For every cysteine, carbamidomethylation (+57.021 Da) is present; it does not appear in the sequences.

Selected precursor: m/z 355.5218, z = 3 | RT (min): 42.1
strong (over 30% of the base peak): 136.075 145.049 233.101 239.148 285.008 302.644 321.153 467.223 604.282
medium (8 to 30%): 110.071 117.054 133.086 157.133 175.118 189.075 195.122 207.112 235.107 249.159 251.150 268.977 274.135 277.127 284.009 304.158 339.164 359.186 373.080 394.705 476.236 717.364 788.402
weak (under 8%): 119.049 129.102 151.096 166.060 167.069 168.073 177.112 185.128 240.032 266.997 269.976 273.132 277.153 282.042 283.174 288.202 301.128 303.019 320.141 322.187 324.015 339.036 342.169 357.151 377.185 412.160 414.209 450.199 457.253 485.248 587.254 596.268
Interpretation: LYALHYER
Est. probability: 0.99
Calculated mass: 1063.5451 Da
Precursor error: -1.4 ppm
Matched intensity: 50%
Bond coverage: 7 of 7
From protein: Vacuolar protein sorting-associated protein 45 (VPS45, Q9NRW7)
Residues: 390-397
Order not shown by the fragments: none
Peak assignments: y(4)^2 302.644; immonium Y 136.075; y(4) 604.282; y(3) 467.223; y(5) 717.364; y(6)^2 394.705; y(5)^2 359.186; immonium H 110.071; internal-YA-CO 207.112; y(7)^2 476.236; a(2) 249.159; internal-YA 235.107; y(1) 175.118; internal-AL-CO 157.133; y(6) 788.402; y(2) 304.158; internal-LH 251.150; internal-ALH 322.187; internal-HY 301.128; internal-HY-CO 273.132; y(4)-NH3 587.254; internal-YALH 485.248; internal-AL 185.128; internal-LHY 414.209; b(2) 277.153; y(3)-NH3 450.199

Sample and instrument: The sample analysed here came from Homo sapiens. Note that fragmentation was by HCD.